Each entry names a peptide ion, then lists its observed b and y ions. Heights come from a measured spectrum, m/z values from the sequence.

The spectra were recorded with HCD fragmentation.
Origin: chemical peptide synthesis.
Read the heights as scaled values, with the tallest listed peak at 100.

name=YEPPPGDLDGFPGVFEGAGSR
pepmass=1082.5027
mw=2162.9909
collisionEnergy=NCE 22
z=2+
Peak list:
175.12:1 <y1>
293.11:1 <b2>
319.17:1 <y3>
390.17:1 <b3>
447.23:1 <y5>
487.22:1 <b4>
576.27:1 <y6>
641.29:1 <b6>
723.34:1 <y7>
756.32:1 <b7>
839.40:1 <y17^2>
869.40:1 <b8>
879.43:1 <y9>
887.92:2 <y18^2>
936.45:100 <y19^2>
976.48:3 <y10>
984.43:1 <b9>
1000.97:1 <y20^2>
1041.45:1 <b10>
1123.55:1 <y11>
1180.57:1 <y12>
1188.52:1 <b11>
1295.60:1 <y13>
1408.69:1 <y14>
1441.66:1 <b14>
1677.79:1 <y17>
1774.84:1 <y18>
1871.89:1 <y19>
END

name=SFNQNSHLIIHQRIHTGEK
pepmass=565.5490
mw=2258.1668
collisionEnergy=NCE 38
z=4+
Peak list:
147.11:100 <y1>
235.11:35 <b2>
333.18:40 <y3>
434.22:53 <y4>
484.77:14 <y8^2>
527.97:22 <y13^3>
553.30:50 <y9^2>
571.28:31 <y5>
609.84:26 <y10^2>
666.38:52 <y11^2>
675.70:22 <y17^3>
684.37:13 <y6>
722.92:66 <y12^2>
791.45:28 <y13^2>
834.97:20 <y14^2>
840.47:27 <y7>
891.99:38 <y15^2>
968.53:23 <y8>
1105.59:31 <y9>
1218.67:29 <y10>
1331.75:15 <y11>
END

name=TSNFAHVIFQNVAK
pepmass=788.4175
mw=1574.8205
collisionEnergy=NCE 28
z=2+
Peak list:
147.11:49 <y1>
189.09:9 <b2>
218.15:74 <y2>
303.13:28 <b3>
317.22:18 <y3>
431.26:26 <y4>
450.20:28 <b4>
509.26:8 <b9^2>
521.24:18 <b5>
528.30:50 <y9^2>
559.32:27 <y5>
563.82:17 <y10^2>
573.29:27 <b10^2>
630.31:71 <b11^2>
637.36:19 <y11^2>
658.29:52 <b6>
679.85:21 <b12^2>
694.38:36 <y12^2>
706.39:53 <y6>
715.36:4 <b13^2>
737.89:17 <y13^2>
757.36:83 <b7>
819.47:100 <y7>
870.45:57 <b8>
918.54:75 <y8>
1017.52:25 <b9>
1055.60:91 <y9>
1126.64:43 <y10>
1145.57:24 <b10>
1259.62:29 <b11>
1273.71:9 <y11>
1358.69:28 <b12>
1429.72:19 <b13>
END

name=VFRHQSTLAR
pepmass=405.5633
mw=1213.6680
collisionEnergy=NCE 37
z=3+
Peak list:
175.12:100 <y1>
246.16:37 <y2>
247.14:2 <b2>
270.66:7 <b4^2>
334.68:8 <b5^2>
359.24:38 <y3>
378.20:2 <b6^2>
403.25:47 <b3>
406.72:16 <y7^2>
460.29:39 <y4>
484.77:22 <y8^2>
485.27:12 <b8^2>
540.30:29 <b4>
547.32:69 <y5>
558.31:70 <y9^2>
668.36:2 <b5>
675.38:30 <y6>
812.44:25 <y7>
END

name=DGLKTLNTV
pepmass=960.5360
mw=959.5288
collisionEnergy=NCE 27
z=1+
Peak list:
286.14:13 <b3>
333.18:5 <y3>
414.23:33 <b4>
515.28:70 <b5>
547.31:9 <y5>
628.37:100 <b6>
675.40:36 <y6>
742.41:64 <b7>
788.49:8 <y7>
843.46:52 <b8>
845.51:48 <y8>
END

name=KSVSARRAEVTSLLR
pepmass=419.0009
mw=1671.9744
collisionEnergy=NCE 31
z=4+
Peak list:
175.12:8 <y1>
288.20:3 <y2>
329.19:1 <b9^3>
401.29:2 <y3>
424.59:1 <y11^3>
424.91:1 <b12^3>
453.60:1 <y12^3>
486.62:6 <y13^3>
488.32:3 <y4>
493.28:1 <b9^2>
500.29:1 <b14^3>
515.63:100 <y14^3>
589.37:2 <y5>
593.34:1 <b11^2>
636.85:1 <b12^2>
679.90:1 <y12^2>
688.44:1 <y6>
888.51:1 <y8>
END

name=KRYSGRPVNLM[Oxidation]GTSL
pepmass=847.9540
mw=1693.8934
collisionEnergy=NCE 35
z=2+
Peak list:
219.13:81 <y2>
285.20:100 <b2>
448.27:24 <b3>
529.80:75 <b9^2>
586.34:28 <b10^2>
592.32:21 <b5>
748.42:83 <b6>
END

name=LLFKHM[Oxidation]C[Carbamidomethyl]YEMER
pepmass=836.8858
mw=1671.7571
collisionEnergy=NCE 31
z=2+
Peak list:
175.12:55 <y1>
227.18:90 <b2>
374.24:24 <b3>
435.20:22 <y3>
586.22:65 <y8^2>
650.27:60 <y9^2>
723.80:85 <y10^2>
727.31:25 <y5>
780.34:35 <y11^2>
887.34:46 <y6>
1034.37:46 <y7>
1171.43:100 <y8>
END

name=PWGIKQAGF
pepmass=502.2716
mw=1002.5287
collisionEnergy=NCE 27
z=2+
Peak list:
166.09:20 <y1>
223.11:13 <y2>
284.14:46 <b2>
294.14:4 <y3>
341.16:11 <b3>
355.70:1 <b6^2>
391.22:8 <b7^2>
419.73:8 <b8^2>
422.20:6 <y4>
453.75:6 <y8^2>
454.24:13 <b4>
550.30:18 <y5>
582.34:3 <b5>
663.38:7 <y6>
710.40:6 <b6>
720.40:100 <y7>
781.44:10 <b7>
838.46:9 <b8>
906.48:56 <y8>
END

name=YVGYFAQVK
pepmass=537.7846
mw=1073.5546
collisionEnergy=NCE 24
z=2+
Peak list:
147.11:1 <y1>
246.18:1 <y2>
263.14:28 <b2>
320.16:5 <b3>
374.24:1 <y3>
378.21:1 <y6^2>
445.28:4 <y4>
456.25:1 <y8^2>
483.22:1 <b4>
592.35:11 <y5>
630.29:1 <b5>
701.33:1 <b6>
755.41:5 <y6>
812.43:100 <y7>
829.39:1 <b7>
911.50:8 <y8>
928.46:1 <b8>
END

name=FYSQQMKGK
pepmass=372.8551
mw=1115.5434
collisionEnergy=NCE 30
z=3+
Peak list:
147.11:42 <y1>
204.13:100 <y2>
311.14:19 <b2>
332.23:75 <y3>
403.71:94 <y7^2>
463.27:74 <y4>
485.24:24 <y8^2>
591.33:91 <y5>
719.39:26 <y6>
806.42:74 <y7>
END

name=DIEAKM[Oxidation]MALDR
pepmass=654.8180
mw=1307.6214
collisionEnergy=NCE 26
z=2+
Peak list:
175.12:44 <y1>
229.12:54 <b2>
290.15:14 <y2>
358.16:63 <b3>
403.23:13 <y3>
429.20:35 <b4>
440.72:28 <y7^2>
474.27:21 <y4>
476.24:98 <y8^2>
540.76:100 <y9^2>
557.29:9 <b5>
597.30:74 <y10^2>
605.31:39 <y5>
704.33:8 <b6>
752.34:80 <y6>
835.37:8 <b7>
880.44:46 <y7>
906.41:7 <b8>
951.48:50 <y8>
1019.49:5 <b9>
1080.52:32 <y9>
1134.52:18 <b10>
END

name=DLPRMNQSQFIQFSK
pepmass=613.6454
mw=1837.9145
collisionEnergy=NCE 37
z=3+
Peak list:
147.11:74 <y1>
229.12:50 <b2>
234.14:70 <y2>
381.21:100 <y3>
482.27:11 <b4>
509.27:62 <y4>
622.36:60 <y5>
727.36:33 <b6>
769.42:78 <y6>
805.91:57 <y13^2>
855.41:36 <b7>
897.48:26 <y7>
942.45:9 <b8>
984.51:30 <y8>
1070.50:23 <b9>
END

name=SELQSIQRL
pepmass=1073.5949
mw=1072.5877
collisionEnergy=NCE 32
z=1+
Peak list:
217.08:18 <b2>
330.17:14 <b3>
416.26:12 <y3>
458.22:15 <b4>
545.26:30 <b5>
616.38:9 <y5>
744.44:18 <y6>
857.52:100 <y7>
942.50:35 <b8>
END